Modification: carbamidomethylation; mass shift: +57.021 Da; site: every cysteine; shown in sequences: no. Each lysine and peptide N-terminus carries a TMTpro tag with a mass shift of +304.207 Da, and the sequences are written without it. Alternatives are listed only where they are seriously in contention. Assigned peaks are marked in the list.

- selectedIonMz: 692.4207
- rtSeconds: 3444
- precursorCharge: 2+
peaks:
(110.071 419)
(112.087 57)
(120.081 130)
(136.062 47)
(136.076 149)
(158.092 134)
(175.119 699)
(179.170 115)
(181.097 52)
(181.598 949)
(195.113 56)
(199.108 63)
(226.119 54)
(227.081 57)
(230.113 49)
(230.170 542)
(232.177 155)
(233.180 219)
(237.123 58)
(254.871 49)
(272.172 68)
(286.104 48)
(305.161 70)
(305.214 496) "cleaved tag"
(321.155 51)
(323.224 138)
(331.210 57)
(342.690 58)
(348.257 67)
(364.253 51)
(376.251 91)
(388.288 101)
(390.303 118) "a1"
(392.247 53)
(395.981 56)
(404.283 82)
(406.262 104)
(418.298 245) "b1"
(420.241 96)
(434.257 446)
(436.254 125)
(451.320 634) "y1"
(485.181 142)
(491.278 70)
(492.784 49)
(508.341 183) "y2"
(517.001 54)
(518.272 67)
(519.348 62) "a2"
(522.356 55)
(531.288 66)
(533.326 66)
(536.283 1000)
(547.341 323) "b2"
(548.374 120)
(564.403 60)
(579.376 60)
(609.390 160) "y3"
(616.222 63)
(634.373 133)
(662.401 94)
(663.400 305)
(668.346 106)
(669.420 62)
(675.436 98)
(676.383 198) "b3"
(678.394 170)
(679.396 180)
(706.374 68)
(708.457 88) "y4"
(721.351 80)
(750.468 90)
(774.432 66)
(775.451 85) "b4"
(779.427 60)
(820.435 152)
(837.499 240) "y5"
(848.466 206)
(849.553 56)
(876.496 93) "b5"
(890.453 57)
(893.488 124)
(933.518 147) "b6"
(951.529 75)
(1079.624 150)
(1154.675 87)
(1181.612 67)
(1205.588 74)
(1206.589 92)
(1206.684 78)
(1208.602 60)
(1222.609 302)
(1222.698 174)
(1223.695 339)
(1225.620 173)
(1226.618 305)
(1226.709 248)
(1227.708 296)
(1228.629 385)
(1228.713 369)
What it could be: {"LEEVTGK": 0.99}
Error: +0.2 ppm | Precursor neutral mass: 1382.827 Da | Order not shown by the fragments: none

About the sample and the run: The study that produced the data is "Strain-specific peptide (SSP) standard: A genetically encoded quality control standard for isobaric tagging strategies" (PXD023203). The specimen is from Mus musculus. Sample details: material: liver; mixed channels: liver from 8 mouse strains (129S1/SvImJ, A/J, C57BL/6J, CAST/EiJ, NOD/ShiLtJ, NZO/HlLtJ, PWK/PhJ, WSB/EiJ). Digest: trypsin. Instrument: Orbitrap Eclipse, HCD.